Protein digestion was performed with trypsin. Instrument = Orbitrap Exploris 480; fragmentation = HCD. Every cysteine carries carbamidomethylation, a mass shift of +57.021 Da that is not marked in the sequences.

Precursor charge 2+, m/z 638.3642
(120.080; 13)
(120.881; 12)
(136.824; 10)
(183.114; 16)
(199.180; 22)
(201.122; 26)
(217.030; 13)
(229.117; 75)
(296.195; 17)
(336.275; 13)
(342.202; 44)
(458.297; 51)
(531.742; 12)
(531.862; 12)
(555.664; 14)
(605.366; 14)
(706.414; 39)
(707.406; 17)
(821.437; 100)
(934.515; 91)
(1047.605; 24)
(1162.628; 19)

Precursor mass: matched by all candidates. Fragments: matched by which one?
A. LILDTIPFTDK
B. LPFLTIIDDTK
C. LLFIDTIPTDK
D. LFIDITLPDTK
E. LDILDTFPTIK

E. How many b and y ions does each candidate match? 2 for A, 1 for B, 1 for C, 1 for D and 9 for E.

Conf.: very strong
Ions assigned: 120.080 (immonium F); 201.122 (a2); 229.117 (b2); 342.202 (b3); 458.297 (y4); 605.366 (y5); 706.414 (y6); 821.437 (y7); 934.515 (y8); 1047.605 (y9); 1162.628 (y10)